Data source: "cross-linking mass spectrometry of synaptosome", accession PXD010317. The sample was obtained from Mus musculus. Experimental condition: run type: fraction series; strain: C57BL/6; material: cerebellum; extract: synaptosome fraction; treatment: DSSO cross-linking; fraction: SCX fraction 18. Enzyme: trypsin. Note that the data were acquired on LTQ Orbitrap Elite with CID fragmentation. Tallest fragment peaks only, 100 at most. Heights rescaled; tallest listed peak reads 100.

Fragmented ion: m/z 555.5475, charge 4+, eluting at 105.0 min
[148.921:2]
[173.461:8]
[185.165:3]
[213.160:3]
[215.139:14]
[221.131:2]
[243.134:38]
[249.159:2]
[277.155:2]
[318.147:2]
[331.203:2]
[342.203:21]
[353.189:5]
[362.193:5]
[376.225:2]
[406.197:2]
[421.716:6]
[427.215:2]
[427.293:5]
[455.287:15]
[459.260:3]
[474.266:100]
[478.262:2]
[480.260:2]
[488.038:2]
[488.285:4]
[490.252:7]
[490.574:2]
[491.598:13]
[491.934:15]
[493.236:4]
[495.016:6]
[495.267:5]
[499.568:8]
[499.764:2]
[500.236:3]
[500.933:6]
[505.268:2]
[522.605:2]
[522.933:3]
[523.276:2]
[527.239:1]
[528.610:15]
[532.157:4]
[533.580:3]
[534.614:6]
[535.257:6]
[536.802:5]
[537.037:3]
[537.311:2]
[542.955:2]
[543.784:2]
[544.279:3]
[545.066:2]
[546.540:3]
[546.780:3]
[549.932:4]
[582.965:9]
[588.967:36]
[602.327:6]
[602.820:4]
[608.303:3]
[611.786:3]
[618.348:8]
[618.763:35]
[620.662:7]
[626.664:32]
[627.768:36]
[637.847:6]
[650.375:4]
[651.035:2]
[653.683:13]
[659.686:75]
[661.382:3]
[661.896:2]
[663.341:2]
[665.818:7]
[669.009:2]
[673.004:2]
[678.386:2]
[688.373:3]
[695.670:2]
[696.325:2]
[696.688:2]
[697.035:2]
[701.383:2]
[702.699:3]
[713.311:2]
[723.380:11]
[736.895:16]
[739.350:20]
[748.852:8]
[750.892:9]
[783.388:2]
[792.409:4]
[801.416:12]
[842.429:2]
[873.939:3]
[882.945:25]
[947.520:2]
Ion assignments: {"536.802": "y9^2", "602.327": "y10^2", "637.847": "y11^2", "688.373": "y12^2", "736.895": "y13^2", "491.598": "y13^3", "801.416": "y14^2", "534.614": "y14^3", "882.945": "y15^2", "588.967": "y15^3", "626.664": "y16^3", "659.686": "y17^3", "495.016": "y17^4", "702.699": "y18^3", "243.134": "b2", "342.203": "b3", "455.287": "b4", "618.348": "b5", "792.409": "y14-H2O^2", "873.939": "y15-H2O^2", "215.139": "a2", "427.293": "a4", "185.165": "int(VL-CO)", "213.160": "int(VL)", "249.159": "int(LY-CO)", "277.155": "int(LY)", "376.225": "int(VLY)", "406.197": "int(LYT[+27.9949])", "480.260": "int(RPEP)", "505.268": "int(EVLY)", "491.934": "y13^3 M+1", "495.267": "y17^4 M+1"}
Top candidate: IEVLYT[+27.9949]PTAMIRPEPAHPR
ID confidence: about even, 60%
Next best: IEVLYTPT[+27.9949]AMIRPEPAHPR (less likely, 30%)
The fragments leave the site open.
Measured neutral mass: 2218.161 Da